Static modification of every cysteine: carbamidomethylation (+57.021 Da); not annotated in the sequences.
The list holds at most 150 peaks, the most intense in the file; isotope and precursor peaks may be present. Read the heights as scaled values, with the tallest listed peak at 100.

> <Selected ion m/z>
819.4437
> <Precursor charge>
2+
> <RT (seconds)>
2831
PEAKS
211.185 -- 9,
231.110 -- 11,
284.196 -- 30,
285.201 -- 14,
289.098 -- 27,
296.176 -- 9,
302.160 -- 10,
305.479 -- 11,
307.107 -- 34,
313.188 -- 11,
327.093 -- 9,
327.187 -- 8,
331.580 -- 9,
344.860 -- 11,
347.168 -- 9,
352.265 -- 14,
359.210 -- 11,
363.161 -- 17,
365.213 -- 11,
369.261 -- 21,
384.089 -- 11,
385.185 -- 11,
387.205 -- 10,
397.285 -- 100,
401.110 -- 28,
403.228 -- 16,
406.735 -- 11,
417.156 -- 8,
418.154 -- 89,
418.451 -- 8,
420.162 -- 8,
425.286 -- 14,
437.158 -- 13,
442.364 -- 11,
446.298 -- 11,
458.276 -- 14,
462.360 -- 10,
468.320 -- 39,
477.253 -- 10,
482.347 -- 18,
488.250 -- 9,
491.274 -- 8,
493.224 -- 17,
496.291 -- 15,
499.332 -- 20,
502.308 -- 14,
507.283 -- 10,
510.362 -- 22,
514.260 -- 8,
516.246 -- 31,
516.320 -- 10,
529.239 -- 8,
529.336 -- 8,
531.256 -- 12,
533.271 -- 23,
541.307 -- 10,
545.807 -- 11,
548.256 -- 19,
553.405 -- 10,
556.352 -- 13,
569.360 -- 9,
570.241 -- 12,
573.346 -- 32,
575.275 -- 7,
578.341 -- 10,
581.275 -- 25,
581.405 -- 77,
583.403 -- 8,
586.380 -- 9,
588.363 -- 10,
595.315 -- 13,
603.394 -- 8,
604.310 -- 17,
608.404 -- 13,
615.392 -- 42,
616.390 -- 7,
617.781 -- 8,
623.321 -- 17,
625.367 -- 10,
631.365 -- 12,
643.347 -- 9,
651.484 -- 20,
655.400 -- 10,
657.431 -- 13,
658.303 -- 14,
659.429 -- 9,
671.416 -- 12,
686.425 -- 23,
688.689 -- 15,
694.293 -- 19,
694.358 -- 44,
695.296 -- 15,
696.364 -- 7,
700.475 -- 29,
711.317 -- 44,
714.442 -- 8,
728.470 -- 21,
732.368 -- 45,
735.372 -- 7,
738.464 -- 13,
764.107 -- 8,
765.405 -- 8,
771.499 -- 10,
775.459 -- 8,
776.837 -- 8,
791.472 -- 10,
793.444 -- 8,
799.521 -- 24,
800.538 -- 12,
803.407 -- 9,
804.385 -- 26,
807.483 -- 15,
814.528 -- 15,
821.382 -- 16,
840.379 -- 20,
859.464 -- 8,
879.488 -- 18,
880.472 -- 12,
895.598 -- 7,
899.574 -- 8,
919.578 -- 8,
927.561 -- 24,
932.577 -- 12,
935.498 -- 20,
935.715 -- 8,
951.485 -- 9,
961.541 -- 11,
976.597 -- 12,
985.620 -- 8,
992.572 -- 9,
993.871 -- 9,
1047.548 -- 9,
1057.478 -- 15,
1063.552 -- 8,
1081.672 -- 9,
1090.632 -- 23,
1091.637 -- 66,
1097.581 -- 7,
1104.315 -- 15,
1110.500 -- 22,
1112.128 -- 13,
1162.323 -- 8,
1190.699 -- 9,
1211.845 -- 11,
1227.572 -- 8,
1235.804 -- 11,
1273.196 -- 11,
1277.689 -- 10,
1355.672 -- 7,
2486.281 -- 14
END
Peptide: ALVLIAFAQYLQQC [0.99]
Mods: only the fixed ones | Theoretical neutral mass: 1636.8647 Da | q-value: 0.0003 | Termini: one end was not made by the enzyme | Residues whose order the peaks leave open: A1-V3, L11-Q12, Q13-C14
What each peak is:
  307.107 y2
  548.256 y4
  711.317 y5
  1057.478 y8
  284.196 b3
  397.285 b4
  510.362 b5
  581.405 b6
  728.470 b7
  799.521 b8
  927.561 b9
  1090.632 b10
  289.098 y2-H2O
  417.156 y3-H2O
  694.293 y5-NH3
  553.405 a6
  700.475 a7
  899.574 a9
  533.271 int QYLQ
  695.296 y5-NH3 M+1

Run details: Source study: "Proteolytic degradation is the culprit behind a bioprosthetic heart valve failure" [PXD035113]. The sample material stems from Homo sapiens. Proteins were cut into peptides with trypsin. Spectra were acquired on maXis.